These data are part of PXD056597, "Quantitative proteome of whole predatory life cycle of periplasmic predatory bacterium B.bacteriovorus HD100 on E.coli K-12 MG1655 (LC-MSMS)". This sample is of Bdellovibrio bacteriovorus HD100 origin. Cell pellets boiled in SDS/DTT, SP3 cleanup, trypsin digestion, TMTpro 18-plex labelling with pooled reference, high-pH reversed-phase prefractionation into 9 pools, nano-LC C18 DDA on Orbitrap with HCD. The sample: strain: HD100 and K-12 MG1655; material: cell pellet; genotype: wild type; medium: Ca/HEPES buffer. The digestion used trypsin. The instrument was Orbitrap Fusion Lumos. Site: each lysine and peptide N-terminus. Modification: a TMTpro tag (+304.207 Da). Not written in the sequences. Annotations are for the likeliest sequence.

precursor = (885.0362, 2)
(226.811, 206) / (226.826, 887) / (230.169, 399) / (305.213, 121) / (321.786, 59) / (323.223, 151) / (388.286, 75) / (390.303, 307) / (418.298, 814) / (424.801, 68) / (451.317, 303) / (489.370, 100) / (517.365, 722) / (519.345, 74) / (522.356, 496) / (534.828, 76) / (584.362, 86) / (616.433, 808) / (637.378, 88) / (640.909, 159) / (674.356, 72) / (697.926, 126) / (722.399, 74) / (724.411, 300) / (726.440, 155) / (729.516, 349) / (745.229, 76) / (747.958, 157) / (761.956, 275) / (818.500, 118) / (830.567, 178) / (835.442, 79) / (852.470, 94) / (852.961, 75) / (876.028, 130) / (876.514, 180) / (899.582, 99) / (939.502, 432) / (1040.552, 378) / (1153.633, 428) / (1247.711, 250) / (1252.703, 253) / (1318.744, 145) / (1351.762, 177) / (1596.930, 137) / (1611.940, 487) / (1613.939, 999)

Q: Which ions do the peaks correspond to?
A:
  451.317 y1 +K
  522.356 y2 +A
  637.378 y3 +D
  724.411 y4 +S
  852.470 y5 +Q
  939.502 y6 +S
  1040.552 y7 +T
  1153.633 y8 +L
  1252.703 y9 +V
  1351.762 y10 +V
  418.298 b1 +L
  517.365 b2 +V
  616.433 b3 +V
  729.516 b4 +L
  830.567 b5 +T
  1247.711 b9
  1318.744 b10 +A
  835.442 y5-NH3
  899.582 b6-H2O
  390.303 a1
  489.370 a2
  876.028 precursor-H2O++
  876.514 precursor-NH3++
  305.213 whole tag

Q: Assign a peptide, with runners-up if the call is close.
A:
1. LVVLTSQSDAK: 99%

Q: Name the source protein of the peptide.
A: Putative peptidoglycan-binding protein (Bd1358, Q6MNA2), residues 139 to 149.